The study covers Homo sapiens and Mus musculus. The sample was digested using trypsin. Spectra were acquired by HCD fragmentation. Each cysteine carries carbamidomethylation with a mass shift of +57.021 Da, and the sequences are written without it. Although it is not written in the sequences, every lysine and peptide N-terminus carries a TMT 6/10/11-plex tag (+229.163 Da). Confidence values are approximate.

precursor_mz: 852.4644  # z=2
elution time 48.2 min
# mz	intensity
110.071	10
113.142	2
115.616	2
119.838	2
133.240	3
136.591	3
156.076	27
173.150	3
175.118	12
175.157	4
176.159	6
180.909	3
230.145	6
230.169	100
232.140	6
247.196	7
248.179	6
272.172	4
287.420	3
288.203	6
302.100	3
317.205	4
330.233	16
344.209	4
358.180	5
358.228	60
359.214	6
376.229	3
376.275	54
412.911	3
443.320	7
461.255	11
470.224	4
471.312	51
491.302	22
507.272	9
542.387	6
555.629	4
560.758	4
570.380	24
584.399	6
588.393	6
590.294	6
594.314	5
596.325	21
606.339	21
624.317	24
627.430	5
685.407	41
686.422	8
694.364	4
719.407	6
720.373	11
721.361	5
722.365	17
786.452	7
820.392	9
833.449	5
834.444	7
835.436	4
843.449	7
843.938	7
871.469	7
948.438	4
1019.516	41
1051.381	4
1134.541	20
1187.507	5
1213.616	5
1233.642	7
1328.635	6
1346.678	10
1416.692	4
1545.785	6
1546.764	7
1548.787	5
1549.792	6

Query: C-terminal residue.
That is lysine (K).

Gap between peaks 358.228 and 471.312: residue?
The gap equals 113.084 and corresponds to leucine or isoleucine (L/I), which has a residue mass of 113.084.

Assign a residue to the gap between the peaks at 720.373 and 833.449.
Delta = 113.076; match: leucine or isoleucine (L/I) (residue mass 113.084).

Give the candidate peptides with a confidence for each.
QLVN(+0.98)GEINDDK (prob. 99%)

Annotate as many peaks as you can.
230.169 [whole tag] | 358.228 [b1] | 376.275 [y1] | 471.312 [b2] | 685.407 [b4] | 1019.516 [y7] | 570.380 [b3] | 491.302 [y2] | 1134.541 [y8] | 330.233 [a1] | 720.373 [y4] | 871.469 [b6] | 443.320 [a2] | 843.449 [prec-H2O^2] | 542.387 [a3] | 1328.635 [b10] | 833.449 [y5] | 1213.616 [b9] | 302.100 [int(N(+0.98)GE)]

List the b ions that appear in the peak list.
b1, b2, b3, b4, b6, b9 and b10.

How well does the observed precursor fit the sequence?
Since the calculated m/z is 852.4644, the error works out to 0.0 ppm.